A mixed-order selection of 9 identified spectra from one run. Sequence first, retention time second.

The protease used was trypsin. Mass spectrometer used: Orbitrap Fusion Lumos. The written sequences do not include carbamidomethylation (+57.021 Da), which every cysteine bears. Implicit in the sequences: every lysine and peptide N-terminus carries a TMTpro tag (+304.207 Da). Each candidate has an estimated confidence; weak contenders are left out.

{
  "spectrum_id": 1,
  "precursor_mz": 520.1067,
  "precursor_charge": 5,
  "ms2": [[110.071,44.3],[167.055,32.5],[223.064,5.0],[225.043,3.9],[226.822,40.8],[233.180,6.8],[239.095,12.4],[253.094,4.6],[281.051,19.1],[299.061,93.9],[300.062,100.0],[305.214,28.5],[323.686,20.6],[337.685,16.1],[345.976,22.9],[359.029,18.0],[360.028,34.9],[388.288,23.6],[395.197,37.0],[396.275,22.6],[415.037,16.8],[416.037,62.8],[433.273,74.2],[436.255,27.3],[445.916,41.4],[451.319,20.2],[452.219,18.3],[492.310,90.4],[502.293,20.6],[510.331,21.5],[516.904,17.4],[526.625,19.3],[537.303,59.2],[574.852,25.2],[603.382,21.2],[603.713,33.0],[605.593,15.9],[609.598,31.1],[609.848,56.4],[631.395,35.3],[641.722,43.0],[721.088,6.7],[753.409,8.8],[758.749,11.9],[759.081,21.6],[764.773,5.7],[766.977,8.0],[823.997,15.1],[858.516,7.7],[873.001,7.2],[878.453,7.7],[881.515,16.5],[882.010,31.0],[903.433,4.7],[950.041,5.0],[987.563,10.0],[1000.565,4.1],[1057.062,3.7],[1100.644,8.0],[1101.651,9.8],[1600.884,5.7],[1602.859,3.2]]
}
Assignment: MTHDNKLQ[Deamidated]VEAIKR
Match confidence: confident
Fragment assignments: 110.071 (immonium H), 305.214 (cleaved tag), 337.685 (b3^2+), 395.197 (b4^2+), 396.275 (y4^2+), 436.255 (b1), 445.916 (b6^3+), 452.219 (b5^2+), 510.331 (y6^2+), 526.625 (b8^3+), 537.303 (b2), 574.852 (y7^2+), 603.382 (y10^3+), 603.713 (y10^3+ isotope), 631.395 (y8^2+), 641.722 (y11^3+), 721.088 (y13^3+), 903.433 (b5)
Retention time: 53.7 min

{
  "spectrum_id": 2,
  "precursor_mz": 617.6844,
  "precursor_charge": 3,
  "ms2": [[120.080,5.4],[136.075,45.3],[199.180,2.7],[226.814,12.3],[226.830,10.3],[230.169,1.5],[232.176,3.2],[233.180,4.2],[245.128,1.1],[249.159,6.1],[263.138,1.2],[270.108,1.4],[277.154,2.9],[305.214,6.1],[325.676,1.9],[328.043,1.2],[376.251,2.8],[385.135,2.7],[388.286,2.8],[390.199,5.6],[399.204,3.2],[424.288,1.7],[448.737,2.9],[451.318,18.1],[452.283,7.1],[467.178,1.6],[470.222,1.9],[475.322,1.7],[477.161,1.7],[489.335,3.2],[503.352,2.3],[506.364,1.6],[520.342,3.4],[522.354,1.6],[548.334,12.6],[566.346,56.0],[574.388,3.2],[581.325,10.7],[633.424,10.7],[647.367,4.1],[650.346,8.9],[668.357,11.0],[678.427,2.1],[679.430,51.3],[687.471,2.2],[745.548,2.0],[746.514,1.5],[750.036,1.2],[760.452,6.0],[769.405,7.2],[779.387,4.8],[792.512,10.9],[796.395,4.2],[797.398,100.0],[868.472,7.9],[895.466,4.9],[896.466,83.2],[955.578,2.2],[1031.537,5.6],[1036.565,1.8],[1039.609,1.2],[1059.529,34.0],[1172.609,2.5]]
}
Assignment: FESEVYILS[Formyl]K
Match confidence: fairly confident
Fragment assignments: 120.080 (immonium F), 136.075 (immonium Y), 249.159 (internal YI-28), 263.138 (internal VY), 277.154 (internal YI), 305.214 (cleaved tag), 424.288 (a1), 451.318 (y1), 452.283 (b1), 548.334 (y2-18), 566.346 (y2), 581.325 (b2), 650.346 (b3-18), 668.357 (b3), 679.430 (y3), 769.405 (a4), 779.387 (b4-18), 792.512 (y4), 797.398 (b4), 868.472 (a5), 896.466 (b5), 955.578 (y5), 1031.537 (a6), 1059.529 (b6), 1172.609 (b7)
Retention time: 84.2 min

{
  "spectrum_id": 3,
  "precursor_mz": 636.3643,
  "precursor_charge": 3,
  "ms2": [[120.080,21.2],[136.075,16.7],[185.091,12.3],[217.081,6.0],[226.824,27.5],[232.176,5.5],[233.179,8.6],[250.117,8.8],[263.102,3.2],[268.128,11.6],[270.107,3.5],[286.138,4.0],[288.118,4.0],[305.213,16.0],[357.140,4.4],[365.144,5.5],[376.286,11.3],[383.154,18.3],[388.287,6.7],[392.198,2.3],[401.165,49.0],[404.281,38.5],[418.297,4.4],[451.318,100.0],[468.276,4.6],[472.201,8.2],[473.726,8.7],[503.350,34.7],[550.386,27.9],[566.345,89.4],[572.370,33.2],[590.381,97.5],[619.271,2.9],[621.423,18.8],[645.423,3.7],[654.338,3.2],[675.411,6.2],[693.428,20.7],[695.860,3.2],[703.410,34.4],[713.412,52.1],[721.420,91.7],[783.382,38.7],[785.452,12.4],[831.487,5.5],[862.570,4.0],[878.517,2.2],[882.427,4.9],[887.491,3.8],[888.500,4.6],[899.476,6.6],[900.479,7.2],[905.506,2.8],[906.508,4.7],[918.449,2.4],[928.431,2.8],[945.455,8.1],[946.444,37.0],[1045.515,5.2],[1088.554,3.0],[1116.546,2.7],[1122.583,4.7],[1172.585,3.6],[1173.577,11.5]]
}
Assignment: YQ[Deamidated]GEYVAGLAVK
Match confidence: confident
Fragment assignments: 136.075 (immonium Y), 305.213 (cleaved tag), 451.318 (y1), 468.276 (b1), 550.386 (y2), 621.423 (y3), 654.338 (b3), 783.382 (b4), 862.570 (y6), 918.449 (a5), 928.431 (b5-18), 946.444 (b5), 1045.515 (b6), 1088.554 (a7), 1116.546 (b7), 1173.577 (b8)
Retention time: 71.6 min

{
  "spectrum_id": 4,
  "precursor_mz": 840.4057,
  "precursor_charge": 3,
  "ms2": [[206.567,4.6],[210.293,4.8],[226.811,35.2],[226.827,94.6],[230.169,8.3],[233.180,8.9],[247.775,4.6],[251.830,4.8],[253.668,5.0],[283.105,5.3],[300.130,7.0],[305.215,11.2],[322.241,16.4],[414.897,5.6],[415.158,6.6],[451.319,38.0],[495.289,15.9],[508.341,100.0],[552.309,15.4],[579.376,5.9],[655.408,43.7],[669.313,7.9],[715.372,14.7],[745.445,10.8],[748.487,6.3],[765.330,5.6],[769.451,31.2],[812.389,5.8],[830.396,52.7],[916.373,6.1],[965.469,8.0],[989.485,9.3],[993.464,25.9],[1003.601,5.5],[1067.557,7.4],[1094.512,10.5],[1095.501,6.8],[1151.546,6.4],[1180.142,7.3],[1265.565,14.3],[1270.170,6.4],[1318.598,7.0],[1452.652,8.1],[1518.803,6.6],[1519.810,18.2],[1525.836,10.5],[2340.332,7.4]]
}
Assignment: W[Trp->Kynurenin]GYDYTGNADNNANFGK
Match confidence: fairly confident
Fragment assignments: 300.130 (internal NNA), 305.215 (cleaved tag), 415.158 (internal NADN), 451.319 (y1), 495.289 (b1), 508.341 (y2), 552.309 (b2), 655.408 (y3), 715.372 (b3), 769.451 (y4), 812.389 (b4-18), 830.396 (b4), 965.469 (a5), 993.464 (b5), 1094.512 (b6), 1265.565 (b8), 1318.598 (b9-18)
Retention time: 66.4 min

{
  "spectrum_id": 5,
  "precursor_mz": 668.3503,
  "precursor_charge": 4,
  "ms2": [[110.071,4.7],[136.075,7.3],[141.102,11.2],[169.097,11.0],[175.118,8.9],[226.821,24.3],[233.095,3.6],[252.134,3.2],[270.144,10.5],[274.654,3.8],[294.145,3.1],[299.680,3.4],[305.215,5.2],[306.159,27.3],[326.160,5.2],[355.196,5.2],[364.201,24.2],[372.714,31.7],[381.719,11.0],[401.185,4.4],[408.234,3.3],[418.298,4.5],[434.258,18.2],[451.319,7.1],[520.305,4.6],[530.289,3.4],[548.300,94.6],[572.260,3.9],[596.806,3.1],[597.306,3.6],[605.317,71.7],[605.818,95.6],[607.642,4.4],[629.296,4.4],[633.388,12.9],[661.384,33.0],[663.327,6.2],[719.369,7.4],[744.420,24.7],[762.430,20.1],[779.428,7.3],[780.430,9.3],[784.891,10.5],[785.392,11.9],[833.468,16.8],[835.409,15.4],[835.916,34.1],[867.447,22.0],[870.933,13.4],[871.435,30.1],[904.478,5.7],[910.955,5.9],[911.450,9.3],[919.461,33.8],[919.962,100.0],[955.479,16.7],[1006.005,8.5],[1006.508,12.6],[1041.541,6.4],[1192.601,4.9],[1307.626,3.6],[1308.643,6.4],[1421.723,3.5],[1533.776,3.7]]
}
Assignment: Q[Deamidated]NLTAPATMIDWRPVVHEMR
Match confidence: confident
Fragment assignments: 110.071 (immonium H), 141.102 (internal AP-28), 169.097 (internal AP), 175.118 (y1), 233.095 (internal TM), 252.134 (internal TAP-18), 270.144 (internal TAP), 305.215 (cleaved tag), 306.159 (y2), 401.185 (internal PATM), 434.258 (b1), 520.305 (a2), 530.289 (b2-18), 548.300 (b2), 572.260 (y4), 596.806 (y9-17^2+), 597.306 (y9-17^2+ isotope), 605.317 (y9^2+), 605.818 (y9^2+ isotope), 629.296 (internal PATMID), 633.388 (a3), 661.384 (b3), 719.369 (y11^2+), 744.420 (b4-18), 762.430 (b4), 784.891 (y12^2+), 785.392 (y12^2+ isotope), 833.468 (b5), 835.409 (y13^2+), 867.447 (y7), 870.933 (y14^2+), 910.955 (y15-17^2+), 911.450 (y15-17^2+ isotope), 919.461 (y15^2+), 1041.541 (b16-17^2+), 1192.601 (y9-17), 1307.626 (y10-17)
Retention time: 77.2 min

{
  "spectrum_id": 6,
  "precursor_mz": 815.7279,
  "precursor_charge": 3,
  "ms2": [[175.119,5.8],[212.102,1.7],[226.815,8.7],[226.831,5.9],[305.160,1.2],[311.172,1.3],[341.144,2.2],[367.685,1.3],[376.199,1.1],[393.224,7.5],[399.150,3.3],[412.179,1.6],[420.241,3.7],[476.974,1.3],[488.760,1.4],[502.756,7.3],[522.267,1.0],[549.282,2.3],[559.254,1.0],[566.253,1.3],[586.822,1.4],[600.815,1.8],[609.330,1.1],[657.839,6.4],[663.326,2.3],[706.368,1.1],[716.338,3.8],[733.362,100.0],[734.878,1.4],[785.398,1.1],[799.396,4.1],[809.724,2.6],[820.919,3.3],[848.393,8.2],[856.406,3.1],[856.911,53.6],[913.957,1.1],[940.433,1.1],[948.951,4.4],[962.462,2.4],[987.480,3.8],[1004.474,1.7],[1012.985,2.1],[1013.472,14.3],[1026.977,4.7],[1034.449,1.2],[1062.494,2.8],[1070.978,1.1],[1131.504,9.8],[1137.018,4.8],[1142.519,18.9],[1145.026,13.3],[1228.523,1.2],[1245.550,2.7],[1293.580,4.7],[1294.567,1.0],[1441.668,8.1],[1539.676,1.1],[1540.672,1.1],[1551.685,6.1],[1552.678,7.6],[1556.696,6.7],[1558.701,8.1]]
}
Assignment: DENANRPVNPGEDPNEAFR
Match confidence: confident
Fragment assignments: 175.119 (y1), 212.102 (internal NP), 305.160 (y2-17), 311.172 (internal PVN), 341.144 (internal PNE), 376.199 (y3-17), 393.224 (y3), 399.150 (internal PGED), 412.179 (internal PNEA), 420.241 (b1), 502.756 (b6^2+), 522.267 (y4), 549.282 (b2), 559.254 (internal PNEAF), 566.253 (y10^2+), 600.815 (b8^2+), 657.839 (b9^2+), 663.326 (b3), 706.368 (b10^2+), 716.338 (y6-17), 733.362 (y6), 734.878 (b11^2+), 799.396 (b12^2+), 809.724 (precursor-18^3+), 856.406 (y15^2+), 856.911 (b13^2+), 940.433 (y17-17^2+), 948.951 (y17^2+), 962.462 (b15^2+), 987.480 (b6-17), 1004.474 (y18-18^2+), 1013.472 (y18^2+), 1026.977 (b16^2+), 1034.449 (y9), 1062.494 (b17^2+), 1131.504 (y10), 1228.523 (y11-17), 1245.550 (y11), 1441.668 (y13)
Retention time: 43.9 min

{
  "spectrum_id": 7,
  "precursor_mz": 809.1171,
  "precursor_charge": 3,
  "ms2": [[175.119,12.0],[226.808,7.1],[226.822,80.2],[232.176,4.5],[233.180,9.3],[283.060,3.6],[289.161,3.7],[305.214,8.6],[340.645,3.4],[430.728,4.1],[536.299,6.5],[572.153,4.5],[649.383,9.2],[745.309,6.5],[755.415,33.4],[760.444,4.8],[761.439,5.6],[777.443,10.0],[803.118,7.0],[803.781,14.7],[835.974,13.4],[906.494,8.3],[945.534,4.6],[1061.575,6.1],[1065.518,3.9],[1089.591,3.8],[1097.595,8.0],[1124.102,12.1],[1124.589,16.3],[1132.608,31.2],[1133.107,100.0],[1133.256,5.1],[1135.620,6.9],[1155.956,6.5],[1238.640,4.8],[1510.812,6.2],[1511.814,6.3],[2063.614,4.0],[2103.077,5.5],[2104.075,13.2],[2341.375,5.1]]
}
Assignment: GSSLQQ[Deamidated]GFQKPAQAVNR
Match confidence: fairly confident
Fragment assignments: 175.119 (y1), 289.161 (y2), 305.214 (cleaved tag), 536.299 (b3), 649.383 (b4), 755.415 (y7), 760.444 (y11^2+), 777.443 (b5), 803.118 (precursor-18^3+), 835.974 (b10^2+), 906.494 (b6), 945.534 (y14^2+), 1238.640 (b9)
Retention time: 53.3 min

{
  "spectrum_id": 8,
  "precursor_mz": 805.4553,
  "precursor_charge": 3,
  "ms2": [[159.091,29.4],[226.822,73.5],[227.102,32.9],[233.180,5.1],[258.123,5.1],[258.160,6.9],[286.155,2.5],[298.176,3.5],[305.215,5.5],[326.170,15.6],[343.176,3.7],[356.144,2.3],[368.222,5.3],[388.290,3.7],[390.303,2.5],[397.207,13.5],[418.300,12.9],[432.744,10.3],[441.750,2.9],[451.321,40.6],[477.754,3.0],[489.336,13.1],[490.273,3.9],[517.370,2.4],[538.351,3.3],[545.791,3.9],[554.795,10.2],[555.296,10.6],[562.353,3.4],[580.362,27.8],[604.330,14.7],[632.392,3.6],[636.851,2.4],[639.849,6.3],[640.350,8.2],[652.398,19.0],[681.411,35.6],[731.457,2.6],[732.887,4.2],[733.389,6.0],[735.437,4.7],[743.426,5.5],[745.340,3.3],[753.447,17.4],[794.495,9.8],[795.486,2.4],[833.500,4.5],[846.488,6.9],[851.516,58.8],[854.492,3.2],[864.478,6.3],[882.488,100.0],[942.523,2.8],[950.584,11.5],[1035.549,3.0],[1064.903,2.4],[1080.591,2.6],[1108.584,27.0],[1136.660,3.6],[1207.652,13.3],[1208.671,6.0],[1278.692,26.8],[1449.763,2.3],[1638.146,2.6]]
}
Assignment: IAYTEPEVAWVGLTEK
Match confidence: confident
Fragment assignments: 159.091 (immonium W), 227.102 (internal EP), 258.123 (internal AW), 258.160 (internal WV-28), 286.155 (internal WV), 305.215 (cleaved tag), 326.170 (internal PEV), 343.176 (internal WVG), 356.144 (internal EPE), 390.303 (a1), 397.207 (internal PEVA), 418.300 (b1), 451.321 (y1), 489.336 (b2), 562.353 (y2-18), 580.362 (y2), 652.398 (b3), 681.411 (y3), 735.437 (b4-18), 753.447 (b4), 794.495 (y4), 833.500 (y5-18), 851.516 (y5), 854.492 (a5), 864.478 (b5-18), 882.488 (b5), 950.584 (y6), 1080.591 (a7), 1108.584 (b7), 1136.660 (y7), 1207.652 (b8), 1278.692 (b9)
Retention time: 86.7 min

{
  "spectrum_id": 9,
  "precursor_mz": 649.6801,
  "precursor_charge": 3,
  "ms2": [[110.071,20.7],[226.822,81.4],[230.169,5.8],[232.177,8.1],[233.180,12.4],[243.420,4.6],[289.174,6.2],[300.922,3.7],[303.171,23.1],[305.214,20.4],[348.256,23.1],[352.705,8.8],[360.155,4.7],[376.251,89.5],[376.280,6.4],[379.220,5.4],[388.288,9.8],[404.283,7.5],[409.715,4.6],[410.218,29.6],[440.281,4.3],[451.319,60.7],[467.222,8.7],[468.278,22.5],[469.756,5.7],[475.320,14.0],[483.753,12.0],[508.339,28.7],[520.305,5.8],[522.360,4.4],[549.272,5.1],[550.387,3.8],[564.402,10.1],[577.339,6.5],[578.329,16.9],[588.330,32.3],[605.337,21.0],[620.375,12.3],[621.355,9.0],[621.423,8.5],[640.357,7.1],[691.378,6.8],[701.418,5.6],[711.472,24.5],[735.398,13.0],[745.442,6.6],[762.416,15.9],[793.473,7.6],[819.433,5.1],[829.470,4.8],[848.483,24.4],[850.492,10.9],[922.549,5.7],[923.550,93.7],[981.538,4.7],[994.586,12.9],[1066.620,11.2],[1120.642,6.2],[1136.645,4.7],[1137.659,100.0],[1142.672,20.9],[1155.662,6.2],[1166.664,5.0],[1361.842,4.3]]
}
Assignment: YHVN[Deamidated]FMGGDLGK
Match confidence: confident
Fragment assignments: 110.071 (immonium H), 303.171 (b2^2+), 305.214 (cleaved tag), 352.705 (b3^2+), 410.218 (b4^2+), 440.281 (a1), 451.319 (y1), 468.278 (b1), 483.753 (b5^2+), 508.339 (y2), 549.272 (b6^2+), 577.339 (a2), 605.337 (b2), 621.423 (y3), 793.473 (y5), 819.433 (b4), 850.492 (y6), 981.538 (y7)
Retention time: 67.9 min